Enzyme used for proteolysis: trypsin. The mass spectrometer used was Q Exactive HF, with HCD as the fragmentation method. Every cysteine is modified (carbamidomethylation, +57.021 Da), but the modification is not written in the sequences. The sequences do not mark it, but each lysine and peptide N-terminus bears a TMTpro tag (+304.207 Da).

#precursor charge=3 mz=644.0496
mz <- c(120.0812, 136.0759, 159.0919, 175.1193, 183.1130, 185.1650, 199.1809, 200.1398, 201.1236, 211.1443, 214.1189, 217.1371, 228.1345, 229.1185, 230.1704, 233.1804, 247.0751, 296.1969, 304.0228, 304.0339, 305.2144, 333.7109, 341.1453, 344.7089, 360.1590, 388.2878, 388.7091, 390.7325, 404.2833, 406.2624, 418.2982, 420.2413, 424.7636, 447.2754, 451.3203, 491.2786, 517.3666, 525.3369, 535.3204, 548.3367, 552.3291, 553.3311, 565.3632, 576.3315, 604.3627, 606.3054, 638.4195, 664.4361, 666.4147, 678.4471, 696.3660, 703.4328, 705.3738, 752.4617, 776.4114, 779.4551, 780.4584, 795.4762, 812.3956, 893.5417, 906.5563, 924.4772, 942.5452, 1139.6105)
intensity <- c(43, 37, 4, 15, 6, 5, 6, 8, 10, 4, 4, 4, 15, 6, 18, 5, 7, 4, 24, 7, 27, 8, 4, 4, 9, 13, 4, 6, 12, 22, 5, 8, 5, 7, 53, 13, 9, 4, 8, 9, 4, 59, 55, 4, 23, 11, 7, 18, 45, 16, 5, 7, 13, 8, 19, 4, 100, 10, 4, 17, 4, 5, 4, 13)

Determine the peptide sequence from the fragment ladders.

Given a precursor m/z of 644.0496 and a charge of 3+, the neutral mass equals 1929.127 Da.

Reading from the C-terminal end, the y series starts at water plus a proton (19.018):
y1 451.3203: +432.3025 = K(+304.21)
y2 565.3632: +114.0429 = N
y3 678.4471: +113.0839 = L/I
y5 906.5563: +228.1092 = possibly D + L/I, or E + V, or M + P
How far from the last y ion to MH+? 1023.58 = an open gap

Reading the b ions from the N-terminus, with a proton (1.007) as the start:
b1 406.2624: +405.2551 = T with the terminal +304.21
b2 553.3311: +147.0687 = F
b3 666.4147: +113.0836 = L/I
b4 780.4584: +114.0437 = N
b5 893.5417: +113.0833 = L/I
b7 1139.6105: +246.0688 = possibly D + M

b 893.5417 plus y 906.5563 differs from the neutral mass plus two protons by 131.04 = M
b 1139.6105 plus y 906.5563 differs from the neutral mass plus two protons by 115.03 = D
b 1139.6105 plus y 678.4471 differs from the neutral mass plus two protons by 113.08 = L/I

The spectrum is assigned to TFLNLMDLLNK, calculated mass 1929.125 Da. Telling L from I takes more than these masses.

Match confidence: 99%
Annotated peaks: 120.0812 F immonium; 200.1398 internal LN-CO; 201.1236 internal DL-CO; 228.1345 internal LN; 229.1185 internal DL; 247.0751 internal MD; 305.2144 tag ion; 360.1590 internal LMD; 406.2624 b1; 451.3203 y1; 525.3369 a2; 535.3204 b2-H2O; 548.3367 y2-NH3; 553.3311 b2; 565.3632 y2; 638.4195 a3; 666.4147 b3; 678.4471 y3; 752.4617 a4; 780.4584 b4; 893.5417 b5; 906.5563 y5; 1139.6105 b7